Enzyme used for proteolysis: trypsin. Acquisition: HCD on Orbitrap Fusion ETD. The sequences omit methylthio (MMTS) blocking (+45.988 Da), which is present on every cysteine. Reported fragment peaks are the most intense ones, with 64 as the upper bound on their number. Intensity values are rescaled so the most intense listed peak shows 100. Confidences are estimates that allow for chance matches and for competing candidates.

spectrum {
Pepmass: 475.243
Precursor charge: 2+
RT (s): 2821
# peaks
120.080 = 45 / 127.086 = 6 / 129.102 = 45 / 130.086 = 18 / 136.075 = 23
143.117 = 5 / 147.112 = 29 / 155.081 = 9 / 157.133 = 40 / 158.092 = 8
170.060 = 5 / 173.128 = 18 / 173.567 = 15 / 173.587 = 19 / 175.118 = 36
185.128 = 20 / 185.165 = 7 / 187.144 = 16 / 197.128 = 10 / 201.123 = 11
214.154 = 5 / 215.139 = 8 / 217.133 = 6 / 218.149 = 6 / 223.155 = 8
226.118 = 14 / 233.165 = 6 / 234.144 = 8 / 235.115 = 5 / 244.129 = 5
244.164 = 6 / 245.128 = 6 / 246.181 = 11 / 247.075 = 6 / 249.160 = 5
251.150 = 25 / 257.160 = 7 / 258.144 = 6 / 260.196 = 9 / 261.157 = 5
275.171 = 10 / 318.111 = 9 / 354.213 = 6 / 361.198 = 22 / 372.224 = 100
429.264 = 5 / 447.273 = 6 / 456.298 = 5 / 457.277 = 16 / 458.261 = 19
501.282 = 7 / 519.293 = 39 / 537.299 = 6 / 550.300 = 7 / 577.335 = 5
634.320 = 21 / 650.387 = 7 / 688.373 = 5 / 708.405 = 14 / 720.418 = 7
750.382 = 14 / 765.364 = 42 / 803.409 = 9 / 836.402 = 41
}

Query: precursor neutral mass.
The m/z less the proton mass (1.00728), all multiplied by 2, is 948.471 Da.

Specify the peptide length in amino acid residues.
A total of 9 residues.

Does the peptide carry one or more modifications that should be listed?
Modifications to report: none.

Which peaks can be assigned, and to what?
y1 +K 147.112; y2 +A 218.149; y3 +G 275.171; y4 +P 372.224; y5 +F 519.293; y6 +D 634.320; y7 +M 765.364; y8 +A 836.402; b2 +IA 185.128; y1-H2O 129.102; y1-NH3 130.086; y2-NH3 201.123; y3-H2O 257.160; y3-NH3 258.144; y4-H2O 354.213; a2 157.133; internal-PG-CO 127.086; internal-PG 155.081; internal-FP-CO 217.133; internal-PGA 226.118; internal-FP 245.128; internal-MD 247.075; internal-AMD 318.111; imm(F) 120.080

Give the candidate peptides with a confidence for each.
* IAMDFPGAK - very high, 99%

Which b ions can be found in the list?
b2.

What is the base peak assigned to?
The identity of the m/z 372.224 peak is y4: the last 4 residues (PGAK), charge 1+.

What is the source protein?
Aminomethyltransferase, mitochondrial (Amt, Q8CFA2), residues 298 to 306.